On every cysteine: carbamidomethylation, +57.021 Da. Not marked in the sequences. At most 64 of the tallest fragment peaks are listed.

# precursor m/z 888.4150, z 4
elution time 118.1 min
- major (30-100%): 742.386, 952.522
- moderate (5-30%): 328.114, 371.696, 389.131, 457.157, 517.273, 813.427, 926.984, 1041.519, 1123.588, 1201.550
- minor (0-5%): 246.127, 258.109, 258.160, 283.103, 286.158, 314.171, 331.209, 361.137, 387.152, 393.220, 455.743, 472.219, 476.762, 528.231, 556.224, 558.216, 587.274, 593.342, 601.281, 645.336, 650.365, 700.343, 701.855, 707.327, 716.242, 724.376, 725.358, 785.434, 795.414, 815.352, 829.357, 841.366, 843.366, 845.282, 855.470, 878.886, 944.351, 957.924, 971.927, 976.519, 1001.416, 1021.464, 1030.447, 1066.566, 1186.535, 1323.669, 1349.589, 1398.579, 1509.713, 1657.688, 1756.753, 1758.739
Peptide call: IIHTQGYPMCPDDEVWVADAEGNPLPQGEVGR (very high, 99%)
Modifications: only the fixed ones
Elemental formula: C154H232N42O51S2
Calculated mass: 3549.6293 Da
Cleavages seen: 20 of 31
Protein: Enterobactin synthase component E (entE, Q8XBV3)
Protein positions: 351-382
Organism: Escherichia coli
Precursor neutral mass: 3549.631 Da
Fragment assignments: y3 +VGR at 331.21 | y5 +GE at 517.27 | y6 +Q at 645.34 | y7 +P at 742.39 | y7++ at 371.70 | y8 +L at 855.47 | y9 +P at 952.52 | y9++ at 476.76 | y10 +N at 1066.57 | y11 +G at 1123.59 | y13 +AE at 1323.67 | b5 at 593.34 | b6 +G at 650.37 | b7 +Y at 813.43 | b8++ +P at 455.74 | b9 +M at 1041.52 | b10 +C at 1201.55 | b10++ at 601.28 | b12++ +PD at 707.33 | b14 +DE at 1657.69 | b14++ at 829.36 | b15 +V at 1756.75 | b15++ at 878.89 | b16++ +W at 971.93 | b17++ +V at 1021.46 | y7-H2O at 724.38 | y7-NH3 at 725.36 | b7-H2O at 795.41 | a7 at 785.43 | int ADA at 258.11 | int VW-CO at 258.16 | int VW at 286.16 | int PDD at 328.11 | int ADAE at 387.15 | int PMC at 389.13 | int PDDE at 457.16 | int WVAD at 472.22 | int PDDEV at 556.22 | int PMCPDD at 716.24

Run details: Species listed for the study: Escherichia coli and Bacillus subtilis subsp. subtilis 6051-HGW. Experimental condition: strain: K12; material: cells; medium: M9 minimal medium with glucose; treatment: glucose-2-13C labeling; dose: 0% 13C2 glucose (natural abundance). Protease for the digest: trypsin. Acquisition: HCD on Q Exactive Plus.